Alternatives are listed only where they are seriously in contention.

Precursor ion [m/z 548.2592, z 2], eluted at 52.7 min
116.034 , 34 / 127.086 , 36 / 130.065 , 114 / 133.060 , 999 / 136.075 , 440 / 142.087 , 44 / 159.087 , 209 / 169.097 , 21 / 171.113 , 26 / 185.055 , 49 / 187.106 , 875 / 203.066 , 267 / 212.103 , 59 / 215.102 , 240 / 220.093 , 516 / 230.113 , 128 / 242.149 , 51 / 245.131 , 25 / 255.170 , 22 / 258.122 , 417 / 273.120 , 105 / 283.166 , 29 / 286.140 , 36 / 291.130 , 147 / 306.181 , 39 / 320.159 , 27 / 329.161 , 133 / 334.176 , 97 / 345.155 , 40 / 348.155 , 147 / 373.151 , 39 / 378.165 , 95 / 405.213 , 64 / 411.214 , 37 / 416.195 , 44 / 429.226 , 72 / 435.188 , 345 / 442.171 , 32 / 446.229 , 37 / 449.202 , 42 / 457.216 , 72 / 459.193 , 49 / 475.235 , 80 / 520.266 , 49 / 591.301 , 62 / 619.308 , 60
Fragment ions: {"y1-NH3": 116.034, "y1": 133.060, "imm(Y)": 136.075, "internal GI": 171.113, "a2": 187.106, "y2-NH3": 203.066, "b2": 215.102, "y2": 220.093, "internal GIA": 242.149, "internal AW": 258.122, "y3-H2O": 273.120, "y3": 291.130, "internal VYG": 320.159, "internal AWA": 329.161, "internal YGI": 334.176, "internal WAS": 345.155, "b3": 378.165, "internal YGIA": 405.213, "internal AWAS": 416.195, "b4": 435.188, "y4-H2O": 459.193, "b6": 619.308}
Suggested sequence: DVYGIAWASN
Match confidence: secure
Monoisotopic mass: 1094.5033 Da
Mass error: +0.5 ppm
Matched intensity: 77%
Bond coverage: 7 of 9
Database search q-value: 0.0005
Measured neutral mass: 1094.504 Da
Cleavage: one end was not made by the enzyme
Order taken from the database: D1-V2, I5-A6

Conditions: Peptides were generated by digestion with trypsin.